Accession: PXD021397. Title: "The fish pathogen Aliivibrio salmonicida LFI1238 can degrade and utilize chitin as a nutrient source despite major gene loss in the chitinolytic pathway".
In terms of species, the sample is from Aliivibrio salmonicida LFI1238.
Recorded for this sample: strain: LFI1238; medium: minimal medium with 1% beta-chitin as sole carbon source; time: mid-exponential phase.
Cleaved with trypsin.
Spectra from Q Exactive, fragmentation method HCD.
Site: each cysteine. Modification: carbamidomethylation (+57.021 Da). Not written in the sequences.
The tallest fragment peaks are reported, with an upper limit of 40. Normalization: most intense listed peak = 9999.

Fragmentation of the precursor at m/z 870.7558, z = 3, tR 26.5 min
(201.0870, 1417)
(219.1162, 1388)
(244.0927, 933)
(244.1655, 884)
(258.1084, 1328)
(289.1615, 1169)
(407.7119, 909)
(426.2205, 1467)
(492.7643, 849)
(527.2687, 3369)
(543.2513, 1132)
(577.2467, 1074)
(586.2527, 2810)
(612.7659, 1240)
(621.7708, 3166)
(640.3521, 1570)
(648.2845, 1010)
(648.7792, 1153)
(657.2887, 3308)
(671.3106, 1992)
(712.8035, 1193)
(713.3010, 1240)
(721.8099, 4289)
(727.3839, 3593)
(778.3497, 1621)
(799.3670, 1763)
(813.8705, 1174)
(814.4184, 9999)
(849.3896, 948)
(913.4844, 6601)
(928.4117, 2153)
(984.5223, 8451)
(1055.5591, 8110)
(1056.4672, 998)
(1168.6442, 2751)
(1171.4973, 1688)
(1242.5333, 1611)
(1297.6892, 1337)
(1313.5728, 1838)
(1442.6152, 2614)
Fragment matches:
y7: 814.4184
y9: 984.5223
y10: 1055.5591
y8: 913.4844
b12++: 721.8099
y6: 727.3839
y4: 527.2687
b11++: 657.2887
b10++: 621.7708
b9++: 586.2527
y11: 1168.6442
b12: 1442.6152
b7: 928.4117
b5: 671.3106
b11: 1313.5728
b6: 799.3670
b9: 1171.4973
b13++: 778.3497
b10: 1242.5333
y5: 640.3521
y3: 426.2205
internal AE: 201.0870
y12: 1297.6892
internal QE: 258.1084
b10-H2O++: 612.7659
b12-NH3++: 713.3010
b12-H2O++: 712.8035
b14++: 813.8705
y2: 289.1615
b11-NH3++: 648.7792
b4: 543.2513
b9-H2O++: 577.2467
b11-H2O++: 648.2845
b8: 1056.4672
b15++: 849.3896
internal QD: 244.0927
y7++: 407.7119
y9++: 492.7643
Best hit: ERQEQQEQDAAELAAVSSITHNR
Probability: 99%
Modified residues: none
Elemental formula: C105H172N36O42
Error: +1.0 ppm
Share of listed intensity explained: 98%
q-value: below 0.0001
Protein: DNA-directed RNA polymerase subunit omega (rpoZ, B6EPJ3)
Position in protein: 68-90
Precursor neutral mass: 2609.246 Da
Order taken from the database: E1-E4, N22-R23